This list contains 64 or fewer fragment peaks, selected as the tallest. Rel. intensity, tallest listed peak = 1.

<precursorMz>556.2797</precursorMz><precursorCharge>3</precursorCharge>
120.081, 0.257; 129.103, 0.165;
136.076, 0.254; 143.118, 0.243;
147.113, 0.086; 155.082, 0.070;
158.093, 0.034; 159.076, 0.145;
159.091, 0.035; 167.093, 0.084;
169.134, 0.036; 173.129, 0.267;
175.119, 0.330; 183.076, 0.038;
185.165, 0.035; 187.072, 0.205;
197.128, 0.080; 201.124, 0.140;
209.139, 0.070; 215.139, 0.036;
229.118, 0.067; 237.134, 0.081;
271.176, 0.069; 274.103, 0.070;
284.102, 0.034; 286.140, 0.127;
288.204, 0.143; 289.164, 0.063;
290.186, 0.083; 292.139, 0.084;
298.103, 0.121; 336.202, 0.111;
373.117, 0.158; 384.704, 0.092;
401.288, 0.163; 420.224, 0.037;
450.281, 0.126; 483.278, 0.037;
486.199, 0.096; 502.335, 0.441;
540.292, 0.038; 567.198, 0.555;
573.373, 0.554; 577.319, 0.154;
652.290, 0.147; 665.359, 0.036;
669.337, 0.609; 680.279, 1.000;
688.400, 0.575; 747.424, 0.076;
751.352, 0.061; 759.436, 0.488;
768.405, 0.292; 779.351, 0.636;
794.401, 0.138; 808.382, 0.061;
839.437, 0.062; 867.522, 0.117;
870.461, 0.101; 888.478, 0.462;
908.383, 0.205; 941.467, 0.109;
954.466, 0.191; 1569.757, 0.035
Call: H[Carbamidomethyl]PC[Carbamidomethyl]DLVEADATLLR
Estimated probability: 0.40
Could also be: [Carbamidomethyl]-HPC[Carbamidomethyl]DLVEADATLLR, 0.30; something unlisted, 0.30
The peaks do not settle the modification site.
Measured neutral mass: 1665.817 Da
Peak annotations for the first candidate:
175.119	y(1) +R
288.204	y(2) +L
401.288	y(3) +L
502.335	y(4) +T
573.373	y(5) +A
688.400	y(6) +D
759.436	y(7) +A
888.478	y(8) +E
292.139	b(2) +H[Carbamidomethyl]P
567.198	b(4) +C[Carbamidomethyl]D
284.102	b(4)++
680.279	b(5) +L
779.351	b(6) +V
158.093	y(1)-NH3
271.176	y(2)-NH3
870.461	y(8)-H2O
167.093	a(1)
652.290	a(5)
751.352	a(6)
159.076	AD-CO internal
187.072	AD internal
197.128	TL-H2O internal
201.124	DL-CO internal
215.139	TL internal
229.118	DL internal
373.117	PC[Carbamidomethyl]D internal
486.199	PC[Carbamidomethyl]DL internal

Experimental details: Organism(s): Verticillium dahliae JR2. Sample details: strain: JR2; material: mycelium; medium: simulated xylem medium; time: 2 days; extract: GFP pull-down eluate. Proteolysis: trypsin. The instrument was Q Exactive HF. Fragment peaks have been charge-reduced to 1+ wherever their charge could be determined.